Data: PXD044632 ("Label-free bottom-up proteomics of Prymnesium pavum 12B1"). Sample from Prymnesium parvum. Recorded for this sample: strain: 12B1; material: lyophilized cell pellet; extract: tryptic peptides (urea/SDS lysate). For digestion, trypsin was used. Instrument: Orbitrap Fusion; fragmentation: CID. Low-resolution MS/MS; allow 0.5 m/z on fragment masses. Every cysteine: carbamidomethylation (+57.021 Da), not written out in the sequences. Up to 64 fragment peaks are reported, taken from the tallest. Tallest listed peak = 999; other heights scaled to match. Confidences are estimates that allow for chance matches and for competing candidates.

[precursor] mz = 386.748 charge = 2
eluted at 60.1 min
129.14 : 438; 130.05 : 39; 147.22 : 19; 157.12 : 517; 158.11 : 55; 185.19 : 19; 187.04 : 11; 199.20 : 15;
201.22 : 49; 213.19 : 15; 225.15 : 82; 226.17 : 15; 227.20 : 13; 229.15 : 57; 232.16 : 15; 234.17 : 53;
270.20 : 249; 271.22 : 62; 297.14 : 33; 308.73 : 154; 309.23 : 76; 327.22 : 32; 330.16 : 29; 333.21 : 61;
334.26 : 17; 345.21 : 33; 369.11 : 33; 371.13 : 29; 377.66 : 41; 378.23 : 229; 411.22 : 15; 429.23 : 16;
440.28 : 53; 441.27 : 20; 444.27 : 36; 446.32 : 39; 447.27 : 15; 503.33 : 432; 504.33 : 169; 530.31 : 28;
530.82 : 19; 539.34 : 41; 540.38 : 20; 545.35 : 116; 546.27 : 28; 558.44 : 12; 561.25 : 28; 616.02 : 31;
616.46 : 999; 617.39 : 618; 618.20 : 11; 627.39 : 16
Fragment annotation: 234.17: y2; 333.21: y3; 446.32: y4; 503.33: y5; 616.46: y6; 308.73: y6^2; 157.12: b2; 270.20: b3; 327.22: b4; 440.28: b5; 539.34: b6; 309.23: b4-18; 129.14: a2; 441.27: b5 M+1; 447.27: y4 M+1; 504.33: y5 M+1
Match: GVLGLVSK (99%)
Modified residues: none; Elemental formula: C35H65N9O10; Theoretical neutral mass: 771.4854 Da; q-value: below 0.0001; Observed mass: 771.481 Da; Residues the ladder does not order: G1-V2, S7-K8